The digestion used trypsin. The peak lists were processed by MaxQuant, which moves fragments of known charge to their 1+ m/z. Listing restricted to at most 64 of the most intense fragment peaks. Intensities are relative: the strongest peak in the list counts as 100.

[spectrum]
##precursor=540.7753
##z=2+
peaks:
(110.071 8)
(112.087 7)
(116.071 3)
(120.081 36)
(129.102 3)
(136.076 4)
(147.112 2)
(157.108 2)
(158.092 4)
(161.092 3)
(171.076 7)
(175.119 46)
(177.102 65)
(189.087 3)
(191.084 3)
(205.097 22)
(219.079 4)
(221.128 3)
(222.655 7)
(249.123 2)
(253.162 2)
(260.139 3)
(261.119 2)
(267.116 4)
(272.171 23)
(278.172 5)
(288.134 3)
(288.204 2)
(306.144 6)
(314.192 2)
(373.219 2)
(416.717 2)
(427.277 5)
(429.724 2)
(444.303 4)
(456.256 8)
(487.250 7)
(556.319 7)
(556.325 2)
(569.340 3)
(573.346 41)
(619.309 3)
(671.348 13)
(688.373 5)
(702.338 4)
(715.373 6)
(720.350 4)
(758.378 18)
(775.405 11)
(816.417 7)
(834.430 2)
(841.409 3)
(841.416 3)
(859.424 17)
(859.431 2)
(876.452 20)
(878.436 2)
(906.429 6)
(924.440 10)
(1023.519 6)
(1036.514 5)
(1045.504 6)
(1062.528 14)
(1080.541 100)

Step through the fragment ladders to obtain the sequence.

Given a precursor m/z of 540.7753 and a charge of 2+, the neutral mass equals 1079.536 Da.

y series from the C-terminal end, starting value H2O + H+ (19.018):
y1 175.119: +156.101 = R
y3 444.303: +269.184 = a gap that fits L/I + R (order open)
y4 573.346: +129.043 = E
y5 688.373: +115.027 = D
y6 775.405: +87.032 = S
y7 876.452: +101.047 = T
y8 1023.519: +147.067 = F
Step from the final y ion to the whole peptide (MH+): 57.02 = G

Stepping through the b ions from the N-terminus, beginning from a proton (1.007):
b2 205.097: +204.090 = a gap that fits F + G (order open)
b3 306.144: +101.047 = T
b? 906.429: +600.285 = an open gap
MH+ less water exceeds the last b ion by 156.10, corresponding to R

Combined: GFTSDE(269.184 Da)R. These steps give only the mass of each gap.

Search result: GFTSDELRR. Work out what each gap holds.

269.184: LR, 269.185 by calculation
Calculated mass 1079.536 Da; observed 1079.536 Da.

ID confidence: high, 99%
Assigned peaks: {"112.09": "Imm-R-NH3", "120.08": "Imm-F", "157.11": "y1-H2O", "158.09": "y1-NH3", "161.09": "TS-CO internal", "171.08": "TS-H2O internal", "175.12": "y1", "177.10": "a2", "189.09": "TS internal", "205.10": "b2", "221.13": "FT-CO internal", "249.12": "FT internal", "278.17": "y4-H2O++", "288.13": "b3-H2O", "306.14": "b3", "314.19": "y2-NH3", "427.28": "y3-NH3", "429.72": "y7-H2O++", "444.30": "y3", "556.32": "y4-NH3", "573.35": "y4", "671.35": "y5-NH3", "688.37": "y5", "758.38": "y6-NH3", "775.41": "y6", "859.42": "y7-NH3", "876.45": "y7", "878.44": "a8", "906.43": "b8", "1023.52": "y8", "1080.54": "precursor"}